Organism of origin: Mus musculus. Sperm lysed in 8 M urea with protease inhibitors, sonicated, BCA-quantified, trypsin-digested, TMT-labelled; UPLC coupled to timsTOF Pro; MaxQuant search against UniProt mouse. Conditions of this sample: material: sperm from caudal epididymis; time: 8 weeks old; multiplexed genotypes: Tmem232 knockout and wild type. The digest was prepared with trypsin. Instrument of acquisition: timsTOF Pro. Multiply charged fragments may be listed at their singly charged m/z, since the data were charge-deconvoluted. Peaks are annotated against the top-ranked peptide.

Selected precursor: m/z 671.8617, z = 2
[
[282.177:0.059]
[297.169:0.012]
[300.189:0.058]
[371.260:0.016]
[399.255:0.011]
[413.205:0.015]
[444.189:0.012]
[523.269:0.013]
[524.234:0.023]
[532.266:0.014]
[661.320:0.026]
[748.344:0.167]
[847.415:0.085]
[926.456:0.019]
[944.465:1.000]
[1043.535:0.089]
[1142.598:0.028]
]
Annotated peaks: 532.266: y4; 661.320: y5; 748.344: y6; 847.415: y7; 944.465: y8; 1043.535: y9; 1142.598: y10; 300.189: b3; 399.255: b4; 926.456: y8-H2O; 282.177: b3-H2O
What it could be:
#1 LSVVPVSEEEVR, 99%
Chemical formula: C58H99N15O21; Mass error: -3.8 ppm; Source protein: Phenylethanolamine N-methyltransferase (Pnmt, P40935); Taxon: Mus musculus; Measured neutral mass: 1341.709 Da; Order not fixed by the main ion series: L1-S2, E9-R12